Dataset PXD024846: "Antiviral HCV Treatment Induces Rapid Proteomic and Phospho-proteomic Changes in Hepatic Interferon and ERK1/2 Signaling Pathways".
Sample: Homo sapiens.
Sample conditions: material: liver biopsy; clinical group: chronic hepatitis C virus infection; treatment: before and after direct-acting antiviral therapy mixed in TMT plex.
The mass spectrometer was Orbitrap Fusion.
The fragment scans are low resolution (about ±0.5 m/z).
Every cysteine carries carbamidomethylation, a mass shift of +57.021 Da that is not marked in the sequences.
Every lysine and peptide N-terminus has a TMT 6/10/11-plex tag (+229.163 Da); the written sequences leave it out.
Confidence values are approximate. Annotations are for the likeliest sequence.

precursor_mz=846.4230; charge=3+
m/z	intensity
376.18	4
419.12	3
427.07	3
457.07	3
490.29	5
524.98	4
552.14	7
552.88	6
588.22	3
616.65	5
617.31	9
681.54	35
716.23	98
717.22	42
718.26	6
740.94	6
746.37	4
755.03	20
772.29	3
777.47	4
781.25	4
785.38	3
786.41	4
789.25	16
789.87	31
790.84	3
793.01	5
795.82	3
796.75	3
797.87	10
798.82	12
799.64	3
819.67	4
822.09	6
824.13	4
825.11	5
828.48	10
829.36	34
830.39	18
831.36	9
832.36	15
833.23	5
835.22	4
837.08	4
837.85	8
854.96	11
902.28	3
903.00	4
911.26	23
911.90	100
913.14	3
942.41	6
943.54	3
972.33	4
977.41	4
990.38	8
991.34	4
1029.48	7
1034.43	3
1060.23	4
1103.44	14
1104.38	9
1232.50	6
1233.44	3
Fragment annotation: nothing assigned
Proposed sequence: no confident match